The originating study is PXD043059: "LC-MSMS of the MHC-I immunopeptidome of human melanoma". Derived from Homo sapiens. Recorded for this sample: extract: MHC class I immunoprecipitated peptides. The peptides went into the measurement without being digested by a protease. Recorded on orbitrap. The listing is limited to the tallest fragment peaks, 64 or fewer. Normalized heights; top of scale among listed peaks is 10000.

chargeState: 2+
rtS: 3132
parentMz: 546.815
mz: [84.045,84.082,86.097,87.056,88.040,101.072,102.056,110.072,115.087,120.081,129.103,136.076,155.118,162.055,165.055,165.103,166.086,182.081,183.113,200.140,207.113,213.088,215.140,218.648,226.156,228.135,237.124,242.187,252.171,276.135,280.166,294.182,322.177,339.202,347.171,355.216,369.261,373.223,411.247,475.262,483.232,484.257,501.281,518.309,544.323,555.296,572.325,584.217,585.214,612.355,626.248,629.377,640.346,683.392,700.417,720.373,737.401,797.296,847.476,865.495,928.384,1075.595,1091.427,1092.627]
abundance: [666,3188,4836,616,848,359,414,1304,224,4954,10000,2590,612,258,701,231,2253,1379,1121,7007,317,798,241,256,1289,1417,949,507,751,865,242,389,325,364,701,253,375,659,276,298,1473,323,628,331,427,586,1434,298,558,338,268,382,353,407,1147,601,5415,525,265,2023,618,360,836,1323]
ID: NLKPKFQAF, probability 99%
Modified residues: none
Monoisotopic mass: 1091.6128 Da
Explained intensity: 54%
Backbone bonds with an ion: 5 of 8
Observed mass: 1091.615 Da
Fragment assignments:
* 166.086 = y1
* 237.124 = y2
* 640.346 = y5
* 737.401 = y6
* 865.495 = y7
* 228.135 = b2
* 347.171 = y3-H2O
* 720.373 = y6-NH3
* 339.202 = b3-NH3
* 87.056 = a1
* 200.140 = a2
* 1092.627 = p
* 226.156 = internal KP
* 242.187 = internal LK
* 276.135 = internal FQ
* 373.223 = internal PKF
* 501.281 = internal PKFQ
* 84.045 = Imm-Q-NH3
* 84.082 = Imm-K-NH3
* 86.097 = Imm-L/I
* 101.072 = Imm-Q
* 120.081 = Imm-F